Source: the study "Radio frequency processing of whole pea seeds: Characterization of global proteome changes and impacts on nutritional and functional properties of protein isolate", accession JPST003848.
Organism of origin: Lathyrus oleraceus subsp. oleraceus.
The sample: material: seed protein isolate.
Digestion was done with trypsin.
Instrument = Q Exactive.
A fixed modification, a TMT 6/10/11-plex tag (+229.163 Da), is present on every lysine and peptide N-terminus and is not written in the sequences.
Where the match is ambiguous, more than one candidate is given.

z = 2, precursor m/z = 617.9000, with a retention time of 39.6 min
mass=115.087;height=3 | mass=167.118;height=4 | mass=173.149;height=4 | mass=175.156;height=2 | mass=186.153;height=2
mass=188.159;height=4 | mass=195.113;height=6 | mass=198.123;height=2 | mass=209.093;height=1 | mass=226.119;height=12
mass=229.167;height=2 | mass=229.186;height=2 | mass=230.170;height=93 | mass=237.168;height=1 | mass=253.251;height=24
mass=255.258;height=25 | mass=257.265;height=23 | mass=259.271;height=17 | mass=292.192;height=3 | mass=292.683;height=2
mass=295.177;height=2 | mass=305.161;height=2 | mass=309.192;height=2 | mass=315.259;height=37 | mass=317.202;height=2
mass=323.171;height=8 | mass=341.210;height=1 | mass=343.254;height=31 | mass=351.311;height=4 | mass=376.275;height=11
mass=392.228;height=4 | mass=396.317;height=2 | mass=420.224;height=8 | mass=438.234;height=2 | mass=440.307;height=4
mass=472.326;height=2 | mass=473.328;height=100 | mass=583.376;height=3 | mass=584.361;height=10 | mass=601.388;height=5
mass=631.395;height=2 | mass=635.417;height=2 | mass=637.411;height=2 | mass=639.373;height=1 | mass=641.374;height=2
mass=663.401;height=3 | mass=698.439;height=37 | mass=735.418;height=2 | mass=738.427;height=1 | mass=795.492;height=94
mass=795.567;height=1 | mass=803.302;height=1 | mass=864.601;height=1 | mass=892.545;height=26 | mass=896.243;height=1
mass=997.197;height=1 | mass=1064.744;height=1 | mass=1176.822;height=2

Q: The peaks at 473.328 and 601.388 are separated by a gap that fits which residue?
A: Gap of 128.060 observed, consistent with residue mass 128.059 for glutamine (Q).

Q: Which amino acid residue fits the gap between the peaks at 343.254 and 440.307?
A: Gap 97.053: proline (P), residue mass 97.053.

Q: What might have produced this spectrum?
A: LPPPQPK (0.99)

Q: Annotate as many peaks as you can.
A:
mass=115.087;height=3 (?) | mass=167.118;height=4 (internal PP-CO) | mass=173.149;height=4 (?) | mass=175.156;height=2 (?) | mass=186.153;height=2 (?)
mass=188.159;height=4 (?) | mass=195.113;height=6 (internal PP) | mass=198.123;height=2 (internal PQ-CO) | mass=209.093;height=1 (?) | mass=226.119;height=12 (internal PQ)
mass=229.167;height=2 (?) | mass=229.186;height=2 (?) | mass=230.170;height=93 (intact tag) | mass=237.168;height=1 (?) | mass=253.251;height=24 (?)
mass=255.258;height=25 (?) | mass=257.265;height=23 (?) | mass=259.271;height=17 (?) | mass=292.192;height=3 (?) | mass=292.683;height=2 (?)
mass=295.177;height=2 (?) | mass=305.161;height=2 (?) | mass=309.192;height=2 (?) | mass=315.259;height=37 (a1) | mass=317.202;height=2 (?)
mass=323.171;height=8 (internal PPQ) | mass=341.210;height=1 (y4-NH3(2+)) | mass=343.254;height=31 (b1) | mass=351.311;height=4 (?) | mass=376.275;height=11 (y1)
mass=392.228;height=4 (?) | mass=396.317;height=2 (?) | mass=420.224;height=8 (internal PPPQ) | mass=438.234;height=2 (?) | mass=440.307;height=4 (b2)
mass=472.326;height=2 (?) | mass=473.328;height=100 (y2) | mass=583.376;height=3 (y3-H2O) | mass=584.361;height=10 (y3-NH3) | mass=601.388;height=5 (y3)
mass=631.395;height=2 (?) | mass=635.417;height=2 (?) | mass=637.411;height=2 (?) | mass=639.373;height=1 (?) | mass=641.374;height=2 (?)
mass=663.401;height=3 (?) | mass=698.439;height=37 (y4) | mass=735.418;height=2 (?) | mass=738.427;height=1 (?) | mass=795.492;height=94 (y5)
mass=795.567;height=1 (?) | mass=803.302;height=1 (?) | mass=864.601;height=1 (?) | mass=892.545;height=26 (y6) | mass=896.243;height=1 (?)
mass=997.197;height=1 (?) | mass=1064.744;height=1 (?) | mass=1176.822;height=2 (?)

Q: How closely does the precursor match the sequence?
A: Since the calculated m/z is 617.8998, the error works out to +0.3 ppm.